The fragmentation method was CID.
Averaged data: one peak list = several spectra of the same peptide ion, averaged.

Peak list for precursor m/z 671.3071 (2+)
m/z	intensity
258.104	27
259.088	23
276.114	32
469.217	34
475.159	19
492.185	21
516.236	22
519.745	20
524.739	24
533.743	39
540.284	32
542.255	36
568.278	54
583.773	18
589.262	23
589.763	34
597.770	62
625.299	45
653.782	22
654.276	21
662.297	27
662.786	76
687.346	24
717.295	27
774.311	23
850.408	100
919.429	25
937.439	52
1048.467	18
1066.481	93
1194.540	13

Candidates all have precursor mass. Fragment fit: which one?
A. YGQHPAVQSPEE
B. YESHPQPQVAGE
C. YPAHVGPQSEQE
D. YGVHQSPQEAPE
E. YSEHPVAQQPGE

C

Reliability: almost certain
Marked peaks:
- b8, 850.41
- b10, 1066.48
- precursor-NH3++, 662.79
- b11++, 597.77
- b5, 568.28
- b9, 937.44
- b6, 625.30
- b10++, 533.74
- b4, 469.22
- y11++, 589.76
- y2, 276.11
- a5, 540.28
- precursor-H2O++, 662.30
- y2-H2O, 258.10
- y6, 717.30
- b9-H2O, 919.43
- b10-H2O++, 524.74
- y7, 774.31
- b11-NH3++, 589.26
- y2-NH3, 259.09
- y4, 492.19
- y4-NH3, 475.16
- b10-H2O, 1048.47
- b11, 1194.54